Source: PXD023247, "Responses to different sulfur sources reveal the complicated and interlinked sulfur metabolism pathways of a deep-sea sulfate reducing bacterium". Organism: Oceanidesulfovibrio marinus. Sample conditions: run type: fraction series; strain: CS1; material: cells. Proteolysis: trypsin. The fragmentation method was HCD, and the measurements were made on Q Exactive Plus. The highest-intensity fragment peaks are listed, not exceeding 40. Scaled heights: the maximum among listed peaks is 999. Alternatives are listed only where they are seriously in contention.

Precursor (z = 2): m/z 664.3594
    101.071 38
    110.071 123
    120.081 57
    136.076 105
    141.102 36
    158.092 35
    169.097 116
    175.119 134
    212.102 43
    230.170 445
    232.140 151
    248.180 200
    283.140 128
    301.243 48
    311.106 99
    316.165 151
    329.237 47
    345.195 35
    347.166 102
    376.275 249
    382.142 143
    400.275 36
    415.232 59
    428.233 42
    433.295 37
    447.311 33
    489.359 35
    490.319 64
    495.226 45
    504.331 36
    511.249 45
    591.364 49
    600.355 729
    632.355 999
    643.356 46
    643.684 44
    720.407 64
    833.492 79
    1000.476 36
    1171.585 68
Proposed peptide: M[Oxidation]YAIIETGGK[TMT6plex]
How sure: 99%
Close rivals: none found
Modifications: oxidation on M1 and a TMT 6/10/11-plex tag on K10
Formula: C56[13C]4H99N12[15N]O18S
Theoretical neutral mass: 1326.7056 Da
Share of listed intensity explained: 47%
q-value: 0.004
Species: Oceanidesulfovibrio marinus
Order taken from the database: M1-Y2
Marked peaks: Imm-Y = 136.076; tag ion = 230.170; b2+ = 311.106; y1+ = 376.275; b3+ = 382.142; y2+ = 433.295; y3+ = 490.319; b4+ = 495.226; y4+ = 591.364; parent-CH4SO++ = 632.355; y5+ = 720.407; y6+ = 833.492